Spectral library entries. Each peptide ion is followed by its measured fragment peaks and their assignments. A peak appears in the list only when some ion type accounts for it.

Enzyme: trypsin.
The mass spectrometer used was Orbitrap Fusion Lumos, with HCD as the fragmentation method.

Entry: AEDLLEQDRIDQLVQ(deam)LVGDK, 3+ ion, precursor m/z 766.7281
173.091  38 a2
201.086  37 b2
201.122  9 int DL-CO
229.117  11 int DL
243.133  8 int LE
245.075  7 int ED
262.138  7 y2
316.112  100 b3
319.159  40 y3
342.201  9 int DLL
401.201  23 y4-NH3
418.227  26 y4
429.196  18 b4
514.284  7 y5-NH3
531.311  21 y5
542.279  7 b5
660.352  28 y6
692.888  7 y12^2
750.400  14 y13^2
759.420  25 y7
805.920  9 y14-NH3^2
814.431  22 y14^2
870.431  21 y15-NH3^2
872.497  9 y8
878.951  90 y15^2
935.493  74 y16^2
983.516  10 y17-NH3^2
992.035  30 y17^2
1000.560  15 y9
1041.041  9 y18-NH3^2
1049.547  76 y18^2
1114.068  8 y19^2
1115.597  8 y10
P(correct): 99%

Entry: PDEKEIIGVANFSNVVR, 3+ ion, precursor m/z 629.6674
175.118  53 y1
487.297  23 y4
574.328  90 y5
599.263  18 b5
712.346  21 b6
721.394  53 y6
835.437  100 y7
882.452  24 b8
889.447  22 y8-NH3
906.473  78 y8
1045.534  15 y10-NH3
1062.563  26 y10
P(correct): 99%

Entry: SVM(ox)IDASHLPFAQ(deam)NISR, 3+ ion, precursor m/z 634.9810
159.112  32 a2
175.118  5 y1
187.107  6 b2
262.149  3 y2
296.133  3 int ASH
334.141  9 b3
376.152  4 int M(ox)ID
411.160  7 int DASH
467.240  13 y8^2
489.275  5 y4
523.784  3 y9^2
592.310  3 y10^2
618.317  5 y5
689.353  13 y6
728.858  8 y13^2
785.399  7 y14^2
826.918  11 y15-CH4SO^2
836.419  12 y7
858.917  18 y15^2
933.473  100 y8
1046.555  11 y9
1183.610  6 y10
1270.644  4 y11
P(correct): 98%

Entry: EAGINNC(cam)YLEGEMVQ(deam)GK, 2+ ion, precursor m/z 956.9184
183.075  29 b2-H2O
204.132  33 y2
258.106  49 b3
333.174  51 y3
432.243  39 y4
563.282  33 y5
749.346  78 y7
878.383  63 y8
991.472  100 y9
1154.530  75 y10
1314.549  44 y11
1525.630  39 y13-NH3
1542.648  56 y13
P(correct): 99%

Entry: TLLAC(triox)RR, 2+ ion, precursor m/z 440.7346
175.118  34 y1
187.143  100 a2
215.138  29 b2
277.127  4 y4^2
314.192  21 y2-NH3
331.218  7 y2
333.669  5 y5^2
465.185  14 y3-NH3
482.211  28 y3
492.221  4 int LAC(triox)R
536.222  9 y4-NH3
553.248  59 y4
649.305  8 y5-NH3
666.331  65 y5
P(correct): 90%